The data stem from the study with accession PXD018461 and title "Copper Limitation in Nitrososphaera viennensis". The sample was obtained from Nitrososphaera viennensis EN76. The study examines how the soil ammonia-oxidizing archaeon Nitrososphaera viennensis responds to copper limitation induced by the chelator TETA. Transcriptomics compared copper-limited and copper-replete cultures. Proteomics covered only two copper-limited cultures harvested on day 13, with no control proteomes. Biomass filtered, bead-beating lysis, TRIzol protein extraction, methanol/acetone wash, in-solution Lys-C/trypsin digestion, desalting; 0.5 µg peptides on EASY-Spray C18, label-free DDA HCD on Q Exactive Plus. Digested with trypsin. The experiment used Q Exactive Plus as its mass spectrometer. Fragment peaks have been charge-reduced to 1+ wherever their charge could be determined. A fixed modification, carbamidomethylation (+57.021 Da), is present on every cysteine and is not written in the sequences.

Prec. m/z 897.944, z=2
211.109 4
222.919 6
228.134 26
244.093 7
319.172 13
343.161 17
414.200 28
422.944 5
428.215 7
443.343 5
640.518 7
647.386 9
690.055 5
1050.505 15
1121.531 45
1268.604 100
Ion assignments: 319.17 y3 +GSR | 647.39 y6 +SLK | 1050.51 y9 +CQD | 1121.53 y10 +A | 1268.60 y11 +F | 228.13 b2 +VQ | 343.16 b3 +D | 414.20 b4 +A | 211.11 b2-NH3 | 244.09 int. QD | 428.22 int. QDAI
ID: VQDAIFACQDSLKGSR [99%]
Mods: only the fixed ones; Molecular formula: C75H123N23O26S; Calculated mass: 1793.8730 Da; Cleavages seen: 8 of 15; Precursor neutral mass: 1793.873 Da; Residues whose order the peaks leave open: V1-Q2, C8-D10, S11-K13, G14-R16